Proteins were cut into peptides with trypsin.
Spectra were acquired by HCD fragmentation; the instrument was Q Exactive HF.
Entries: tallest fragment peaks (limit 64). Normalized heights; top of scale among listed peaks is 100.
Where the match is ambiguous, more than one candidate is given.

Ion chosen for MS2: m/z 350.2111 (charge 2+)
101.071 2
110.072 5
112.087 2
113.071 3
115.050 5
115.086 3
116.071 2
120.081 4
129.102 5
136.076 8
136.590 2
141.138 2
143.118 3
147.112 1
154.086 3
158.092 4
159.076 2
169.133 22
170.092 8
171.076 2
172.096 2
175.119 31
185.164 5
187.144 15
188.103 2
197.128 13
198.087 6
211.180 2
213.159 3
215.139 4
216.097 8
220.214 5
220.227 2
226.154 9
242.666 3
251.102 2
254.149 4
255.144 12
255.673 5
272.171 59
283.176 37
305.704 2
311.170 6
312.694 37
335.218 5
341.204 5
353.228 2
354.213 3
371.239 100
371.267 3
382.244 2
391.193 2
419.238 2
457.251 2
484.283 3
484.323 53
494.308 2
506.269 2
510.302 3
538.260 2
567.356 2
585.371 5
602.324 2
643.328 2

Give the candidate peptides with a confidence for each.
GGTIVPR
Estimated confidence: near certain, 99%

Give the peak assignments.
112.087 -> immonium R-NH3, 115.050 -> b2, 158.092 -> y1-NH3, 159.076 -> int. GT, 169.133 -> int. VP-CO, 175.119 -> y1, 185.164 -> int. IV-CO, 187.144 -> int. TI-CO, 188.103 -> a3, 197.128 -> int. VP, 198.087 -> b3-H2O, 213.159 -> int. IV, 215.139 -> int. TI, 216.097 -> b3, 242.666 -> y4 2+, 255.144 -> y2-NH3, 272.171 -> y2, 311.170 -> b4-H2O, 312.694 -> y6-H2O 2+, 341.204 -> precursor-H2O 2+, 353.228 -> y3-H2O, 354.213 -> y3-NH3, 371.239 -> y3, 484.323 -> y4, 567.356 -> y5-H2O, 585.371 -> y5

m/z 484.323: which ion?
That peak, m/z 484.323, is y4: the last 4 residues (IVPR), charge 1+.

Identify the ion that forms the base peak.
m/z 371.239, ion y3, the last 3 residues (VPR), charge 1+.

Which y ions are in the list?
y1, y2, y3, y4 and y5.

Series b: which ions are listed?
b2 and b3.